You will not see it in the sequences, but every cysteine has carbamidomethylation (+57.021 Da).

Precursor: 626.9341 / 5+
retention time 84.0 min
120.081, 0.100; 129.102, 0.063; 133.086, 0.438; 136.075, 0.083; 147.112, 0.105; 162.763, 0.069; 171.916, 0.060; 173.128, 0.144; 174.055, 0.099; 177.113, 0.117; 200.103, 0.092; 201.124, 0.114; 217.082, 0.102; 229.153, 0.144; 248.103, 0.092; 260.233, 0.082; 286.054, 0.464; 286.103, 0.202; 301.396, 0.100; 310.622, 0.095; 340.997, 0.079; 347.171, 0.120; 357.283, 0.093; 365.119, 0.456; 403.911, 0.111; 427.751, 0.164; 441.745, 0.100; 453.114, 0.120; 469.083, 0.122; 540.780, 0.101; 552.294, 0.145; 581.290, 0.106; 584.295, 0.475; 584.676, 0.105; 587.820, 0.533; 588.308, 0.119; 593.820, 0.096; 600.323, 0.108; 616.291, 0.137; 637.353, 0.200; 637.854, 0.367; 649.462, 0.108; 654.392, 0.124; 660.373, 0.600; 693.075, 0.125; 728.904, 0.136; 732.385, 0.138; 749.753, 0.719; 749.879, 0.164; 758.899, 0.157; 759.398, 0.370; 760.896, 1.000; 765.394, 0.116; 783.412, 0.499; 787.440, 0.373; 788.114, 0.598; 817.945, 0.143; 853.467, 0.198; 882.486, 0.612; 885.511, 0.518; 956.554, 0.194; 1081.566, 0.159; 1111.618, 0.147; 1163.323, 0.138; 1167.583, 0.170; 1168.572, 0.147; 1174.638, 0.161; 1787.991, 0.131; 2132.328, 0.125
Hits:
- LFNHLSAVSESIQALGW[Trp->Kynurenin]VAM[Oxidation]APKPGPYVK (tentative, 40%)
Precursor neutral mass: 3129.634 Da
Labelled peaks: imm F at 120.081, y(1)-H2O at 129.102, imm Y at 136.075, y(1) at 147.112, LS-CO internal at 173.128, QA internal at 200.103, LS internal at 201.124, SE internal at 217.082, y(2)-NH3 at 229.153, GW[Trp->Kynurenin] internal at 248.103, GW[Trp->Kynurenin]V internal at 347.171, b(8)++ at 441.745, b(10)-H2O++ at 540.780, y(10)++ at 552.294, b(11)-H2O++ at 584.295, y(11)++ at 587.820, y(12)++ at 637.353, y(6) at 660.373, y(14)-CH4SO++ at 728.904, y(13)++ at 732.385, y(14)++ at 760.896, b(7)-H2O at 765.394, b(7) at 783.412, b(8) at 882.486, y(8) at 885.511, y(9) at 956.554, y(20)++ at 1081.566, b(11)-H2O at 1167.583, b(11)-NH3 at 1168.572, y(11) at 1174.638

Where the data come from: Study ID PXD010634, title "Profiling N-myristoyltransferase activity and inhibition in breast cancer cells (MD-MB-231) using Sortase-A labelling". Organism of origin: Homo sapiens. Recorded for this sample: strain: MDA-MB-231; material: cell lysate; treatment: IMP-1088 (NMT inhibitor); dose: 100 nM; time: 24 h; medium: low-glucose DMEM with 10% FBS; extract: no SrtA control, biotin peptide enrichment. Protease for the digest: trypsin. Instrument: Q Exactive; fragmentation: HCD.